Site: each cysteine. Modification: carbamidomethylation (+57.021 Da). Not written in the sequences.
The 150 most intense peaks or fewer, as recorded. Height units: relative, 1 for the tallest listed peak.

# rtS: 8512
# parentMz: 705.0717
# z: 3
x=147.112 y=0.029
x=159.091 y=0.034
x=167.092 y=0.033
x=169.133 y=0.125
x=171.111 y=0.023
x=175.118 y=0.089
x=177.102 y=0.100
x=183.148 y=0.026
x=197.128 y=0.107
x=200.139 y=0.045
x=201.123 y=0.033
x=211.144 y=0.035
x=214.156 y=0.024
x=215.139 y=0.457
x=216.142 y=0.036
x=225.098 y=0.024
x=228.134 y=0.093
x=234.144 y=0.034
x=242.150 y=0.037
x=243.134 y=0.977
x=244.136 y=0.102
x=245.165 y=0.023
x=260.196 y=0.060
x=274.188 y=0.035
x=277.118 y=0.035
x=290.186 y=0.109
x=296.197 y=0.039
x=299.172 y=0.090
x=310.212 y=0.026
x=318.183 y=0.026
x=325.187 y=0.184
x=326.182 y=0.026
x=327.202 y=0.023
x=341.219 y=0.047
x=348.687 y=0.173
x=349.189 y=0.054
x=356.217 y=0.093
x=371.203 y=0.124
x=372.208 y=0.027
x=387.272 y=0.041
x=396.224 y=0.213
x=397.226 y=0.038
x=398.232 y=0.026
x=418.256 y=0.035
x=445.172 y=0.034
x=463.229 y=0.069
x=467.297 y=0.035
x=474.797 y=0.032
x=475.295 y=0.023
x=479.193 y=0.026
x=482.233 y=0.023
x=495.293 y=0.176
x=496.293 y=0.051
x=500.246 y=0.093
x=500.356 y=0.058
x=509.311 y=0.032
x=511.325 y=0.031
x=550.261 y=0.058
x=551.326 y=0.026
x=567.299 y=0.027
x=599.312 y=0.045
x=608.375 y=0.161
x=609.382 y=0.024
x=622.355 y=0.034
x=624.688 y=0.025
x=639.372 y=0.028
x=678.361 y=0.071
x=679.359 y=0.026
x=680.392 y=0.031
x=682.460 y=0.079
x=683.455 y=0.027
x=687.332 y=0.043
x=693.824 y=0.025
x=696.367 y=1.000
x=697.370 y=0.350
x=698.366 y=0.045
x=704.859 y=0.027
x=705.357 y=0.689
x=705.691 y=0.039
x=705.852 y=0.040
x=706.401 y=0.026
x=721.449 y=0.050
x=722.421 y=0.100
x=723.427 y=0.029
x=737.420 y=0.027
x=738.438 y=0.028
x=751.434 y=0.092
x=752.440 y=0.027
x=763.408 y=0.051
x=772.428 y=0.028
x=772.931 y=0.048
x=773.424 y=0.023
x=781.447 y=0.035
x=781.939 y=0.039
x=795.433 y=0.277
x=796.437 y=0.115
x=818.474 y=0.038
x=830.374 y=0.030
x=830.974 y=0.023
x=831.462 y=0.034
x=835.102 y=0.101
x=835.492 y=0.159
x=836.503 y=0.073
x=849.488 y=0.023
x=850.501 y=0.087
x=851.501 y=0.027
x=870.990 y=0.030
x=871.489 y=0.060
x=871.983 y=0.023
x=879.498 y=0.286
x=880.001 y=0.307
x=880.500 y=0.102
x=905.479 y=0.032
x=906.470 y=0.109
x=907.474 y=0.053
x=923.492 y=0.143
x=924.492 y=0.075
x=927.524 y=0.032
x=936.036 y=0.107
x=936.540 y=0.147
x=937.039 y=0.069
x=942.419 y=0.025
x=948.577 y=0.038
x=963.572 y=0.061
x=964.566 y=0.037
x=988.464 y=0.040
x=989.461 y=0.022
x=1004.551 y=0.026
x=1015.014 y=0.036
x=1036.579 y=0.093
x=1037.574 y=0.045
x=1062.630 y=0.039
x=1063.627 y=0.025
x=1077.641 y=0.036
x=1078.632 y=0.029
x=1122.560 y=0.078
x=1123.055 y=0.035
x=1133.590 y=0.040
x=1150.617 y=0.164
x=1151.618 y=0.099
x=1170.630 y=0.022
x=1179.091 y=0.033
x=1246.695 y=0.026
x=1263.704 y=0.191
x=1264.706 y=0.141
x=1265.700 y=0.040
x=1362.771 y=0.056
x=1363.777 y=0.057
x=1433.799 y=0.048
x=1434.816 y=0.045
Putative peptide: LELPVQAVLNLQVPVEHSK
Probability correct: 0.99
Mods: none
Matched intensity: 72%
Cleavages seen: 16 of 18
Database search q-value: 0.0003
Measured neutral mass: 2112.193 Da
Peak identities:
m/z 147.112: y1
m/z 169.133: int. PV-CO
m/z 171.111: int. AV
m/z 177.102: y3-H2O 2+
m/z 183.148: int. LP-CO
m/z 197.128: int. PV
m/z 200.139: int. VQ-CO
m/z 211.144: int. LP
m/z 214.156: int. LQ-CO
m/z 215.139: a2
m/z 216.142: a2 13C
m/z 225.098: int. HS
m/z 228.134: int. VQ
m/z 234.144: y2
m/z 242.150: int. LQ
m/z 243.134: b2
m/z 244.136: b2 13C
m/z 296.197: int. VPV
m/z 299.172: int. VQA
m/z 310.212: int. LPV
m/z 325.187: int. PVQ
m/z 327.202: int. VLN
m/z 341.219: int. LNL
m/z 348.687: y6 2+
m/z 349.189: y6 2+ 13C
m/z 356.217: b3
m/z 371.203: y3
m/z 372.208: y3 13C
m/z 396.224: int. PVQA
m/z 397.226: int. PVQA 13C
m/z 463.229: int. PVEH
m/z 482.233: y4-H2O
m/z 495.293: int. PVQAV
m/z 496.293: int. PVQAV 13C
m/z 500.246: y4
m/z 550.261: int. PVEHS
m/z 567.299: y10-NH3 2+
m/z 599.312: y5
m/z 608.375: int. PVQAVL
m/z 609.382: int. PVQAVL 13C
m/z 678.361: y6-H2O
m/z 679.359: y6-H2O 13C
m/z 680.392: b6
m/z 696.367: y6
m/z 697.370: y6 13C
m/z 751.434: b7
m/z 752.440: b7 13C
m/z 772.428: y14-H2O 2+
m/z 772.931: y14-NH3 2+
m/z 795.433: y7
m/z 796.437: y7 13C
m/z 830.974: y15 2+
m/z 850.501: b8
m/z 851.501: b8 13C
m/z 870.990: y16-NH3 2+
m/z 871.489: y16-NH3 2+ 13C
m/z 871.983: y16-NH3 2+ 13C2
m/z 879.498: y16 2+
m/z 880.001: y16 2+ 13C
m/z 880.500: y16 2+ 13C2
m/z 905.479: y8-H2O
m/z 906.470: y8-NH3
m/z 907.474: y8-NH3 13C
m/z 923.492: y8
m/z 924.492: y8 13C
m/z 927.524: y17-NH3 2+
m/z 936.036: y17 2+
m/z 936.540: y17 2+ 13C
m/z 937.039: y17 2+ 13C2
m/z 1036.579: y9
m/z 1037.574: y9 13C
m/z 1133.590: y10-NH3
m/z 1150.617: y10
m/z 1151.618: y10 13C
m/z 1263.704: y11
m/z 1264.706: y11 13C
m/z 1265.700: y11 13C2
m/z 1362.771: y12
m/z 1363.777: y12 13C
m/z 1433.799: y13

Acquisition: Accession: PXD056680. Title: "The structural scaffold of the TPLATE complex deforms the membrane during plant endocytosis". This one is from Arabidopsis thaliana. Enzyme: trypsin.